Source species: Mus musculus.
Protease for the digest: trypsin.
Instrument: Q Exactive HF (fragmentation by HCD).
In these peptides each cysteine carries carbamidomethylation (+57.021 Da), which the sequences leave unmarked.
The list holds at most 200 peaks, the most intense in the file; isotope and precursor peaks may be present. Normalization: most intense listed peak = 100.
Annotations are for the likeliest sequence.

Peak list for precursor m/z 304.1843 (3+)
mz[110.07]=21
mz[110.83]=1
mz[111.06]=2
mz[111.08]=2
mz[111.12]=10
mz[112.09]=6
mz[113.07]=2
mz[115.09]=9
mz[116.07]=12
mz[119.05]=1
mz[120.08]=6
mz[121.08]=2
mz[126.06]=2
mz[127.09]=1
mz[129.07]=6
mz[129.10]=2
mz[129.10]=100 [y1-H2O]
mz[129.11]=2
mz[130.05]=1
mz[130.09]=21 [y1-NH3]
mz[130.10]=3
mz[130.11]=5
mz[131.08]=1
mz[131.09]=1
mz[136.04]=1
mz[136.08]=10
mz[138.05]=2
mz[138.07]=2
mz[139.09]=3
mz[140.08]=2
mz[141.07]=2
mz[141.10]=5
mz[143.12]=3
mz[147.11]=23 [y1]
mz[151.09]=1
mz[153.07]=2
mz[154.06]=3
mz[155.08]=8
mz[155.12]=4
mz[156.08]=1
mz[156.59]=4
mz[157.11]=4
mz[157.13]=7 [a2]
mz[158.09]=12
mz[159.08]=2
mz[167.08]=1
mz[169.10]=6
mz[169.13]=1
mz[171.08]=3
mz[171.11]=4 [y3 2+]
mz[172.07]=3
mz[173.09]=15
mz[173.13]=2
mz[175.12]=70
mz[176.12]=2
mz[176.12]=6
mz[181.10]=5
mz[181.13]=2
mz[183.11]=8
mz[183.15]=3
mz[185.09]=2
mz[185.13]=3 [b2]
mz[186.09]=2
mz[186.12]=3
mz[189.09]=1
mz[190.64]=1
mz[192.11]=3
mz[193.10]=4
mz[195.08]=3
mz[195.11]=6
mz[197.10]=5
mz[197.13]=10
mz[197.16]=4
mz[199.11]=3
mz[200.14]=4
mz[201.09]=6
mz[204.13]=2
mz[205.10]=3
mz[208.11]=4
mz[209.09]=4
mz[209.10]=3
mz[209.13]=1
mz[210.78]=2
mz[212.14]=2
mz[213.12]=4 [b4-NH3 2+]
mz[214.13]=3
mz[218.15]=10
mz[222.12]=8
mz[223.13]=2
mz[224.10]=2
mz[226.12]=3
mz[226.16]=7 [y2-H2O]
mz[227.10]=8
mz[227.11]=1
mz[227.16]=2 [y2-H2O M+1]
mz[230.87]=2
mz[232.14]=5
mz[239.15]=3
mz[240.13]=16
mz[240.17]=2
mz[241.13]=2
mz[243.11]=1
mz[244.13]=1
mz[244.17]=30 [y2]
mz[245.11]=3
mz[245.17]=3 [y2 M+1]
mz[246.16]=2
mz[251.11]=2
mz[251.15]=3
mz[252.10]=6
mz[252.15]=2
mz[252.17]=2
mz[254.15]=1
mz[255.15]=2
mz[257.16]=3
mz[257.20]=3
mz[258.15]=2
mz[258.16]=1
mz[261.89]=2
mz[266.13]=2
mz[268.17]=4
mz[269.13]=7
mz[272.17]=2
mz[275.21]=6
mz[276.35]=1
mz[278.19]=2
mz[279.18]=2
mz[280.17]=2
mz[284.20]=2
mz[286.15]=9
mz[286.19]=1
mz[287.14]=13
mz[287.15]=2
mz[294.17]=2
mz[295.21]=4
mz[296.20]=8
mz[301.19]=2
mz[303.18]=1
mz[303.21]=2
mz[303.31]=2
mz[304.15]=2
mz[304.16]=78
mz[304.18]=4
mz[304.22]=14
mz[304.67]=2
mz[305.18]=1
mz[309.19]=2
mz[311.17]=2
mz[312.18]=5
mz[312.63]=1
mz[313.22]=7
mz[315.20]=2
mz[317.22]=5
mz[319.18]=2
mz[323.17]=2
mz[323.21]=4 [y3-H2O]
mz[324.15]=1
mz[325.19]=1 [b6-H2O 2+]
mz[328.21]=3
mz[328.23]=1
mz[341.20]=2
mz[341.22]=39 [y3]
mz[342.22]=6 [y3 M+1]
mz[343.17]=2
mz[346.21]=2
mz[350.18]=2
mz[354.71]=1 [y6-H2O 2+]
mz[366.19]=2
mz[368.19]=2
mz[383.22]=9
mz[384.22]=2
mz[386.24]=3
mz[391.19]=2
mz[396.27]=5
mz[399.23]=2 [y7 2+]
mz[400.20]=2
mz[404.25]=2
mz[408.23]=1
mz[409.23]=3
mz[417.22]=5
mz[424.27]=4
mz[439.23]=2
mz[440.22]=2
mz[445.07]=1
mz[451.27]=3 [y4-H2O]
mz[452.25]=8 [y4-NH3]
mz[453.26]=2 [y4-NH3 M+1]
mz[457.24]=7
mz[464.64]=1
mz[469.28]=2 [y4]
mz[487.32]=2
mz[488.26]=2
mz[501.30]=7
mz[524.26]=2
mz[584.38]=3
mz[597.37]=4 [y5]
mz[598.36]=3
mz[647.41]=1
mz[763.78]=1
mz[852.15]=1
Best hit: IAEKQPPK - 99%
Modified residues: none | Precursor error: +3.0 ppm | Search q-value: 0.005